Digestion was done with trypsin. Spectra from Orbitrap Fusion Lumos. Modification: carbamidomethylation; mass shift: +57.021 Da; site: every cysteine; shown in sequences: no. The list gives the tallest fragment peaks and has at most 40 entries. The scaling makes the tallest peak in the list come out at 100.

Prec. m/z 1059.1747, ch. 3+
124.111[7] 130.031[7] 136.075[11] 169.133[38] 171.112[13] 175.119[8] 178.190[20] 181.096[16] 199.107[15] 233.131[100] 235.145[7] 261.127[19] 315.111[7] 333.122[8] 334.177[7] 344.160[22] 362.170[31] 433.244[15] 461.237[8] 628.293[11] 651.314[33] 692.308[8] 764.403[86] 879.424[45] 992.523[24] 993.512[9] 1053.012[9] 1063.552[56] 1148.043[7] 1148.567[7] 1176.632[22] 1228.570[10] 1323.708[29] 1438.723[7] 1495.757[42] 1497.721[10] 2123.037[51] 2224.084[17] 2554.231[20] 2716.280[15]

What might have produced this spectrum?
* M(ox)LPTYVCATPDGTEKGDFLALDLGGTNFR [strong, 95%]

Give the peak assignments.
y1	175.12
y6	651.31
y7	764.40
y8	879.42
y9	992.52
y10	1063.55
y11	1176.63
y12	1323.71
y13	1438.72
y14	1495.76
y20	2123.04
y21	2224.08
y24	2554.23
b2	261.13
y20-18(2+)	1053.01
a2	233.13
int(LG)	171.11
int(PT-18)	181.10
int(PT)	199.11
int(CAT-18)	315.11
int(CAT)	333.12
int(PTY-18)	344.16
int(PTY)	362.17
int(PTYV)	461.24
int(PDGTEK)	628.29
int(PTYVCA)	692.31
immonium Y	136.08